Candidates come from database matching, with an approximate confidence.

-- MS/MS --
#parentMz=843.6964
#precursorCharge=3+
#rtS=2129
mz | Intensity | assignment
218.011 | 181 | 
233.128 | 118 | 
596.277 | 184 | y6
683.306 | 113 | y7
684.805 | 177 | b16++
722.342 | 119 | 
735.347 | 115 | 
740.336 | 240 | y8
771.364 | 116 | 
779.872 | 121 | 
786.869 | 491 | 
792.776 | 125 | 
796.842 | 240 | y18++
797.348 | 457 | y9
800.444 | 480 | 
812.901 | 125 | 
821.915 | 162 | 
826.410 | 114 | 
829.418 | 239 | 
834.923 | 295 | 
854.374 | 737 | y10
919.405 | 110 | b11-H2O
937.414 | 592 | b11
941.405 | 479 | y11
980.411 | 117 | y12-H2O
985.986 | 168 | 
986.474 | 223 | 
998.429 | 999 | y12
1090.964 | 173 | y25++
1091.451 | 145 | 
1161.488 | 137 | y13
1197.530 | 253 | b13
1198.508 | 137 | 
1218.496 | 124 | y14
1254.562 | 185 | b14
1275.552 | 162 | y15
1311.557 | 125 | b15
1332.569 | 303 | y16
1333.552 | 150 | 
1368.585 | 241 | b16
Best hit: GGSFGGRSSGSPYGGGYGSGGGSGGYGSR
Conf.: highly likely
Precursor mass error: -1.1 ppm
Share of listed intensity explained: 63%
Cleavages seen: 13 of 28
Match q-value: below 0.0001
Observed mass: 2528.067 Da

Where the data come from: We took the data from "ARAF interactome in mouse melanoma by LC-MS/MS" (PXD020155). Origin (species): Mus musculus. Experimental condition: strain: NRAS-mutated mouse melanoma cells; material: cultured melanoma cells; medium: HAM F-12 with 10% fetal bovine serum; extract: anti-ARAF immunoprecipitation, on-bead tryptic digest. Protein digestion was performed with trypsin. The fragmentation method was HCD, and the measurements were made on Q Exactive HF-X.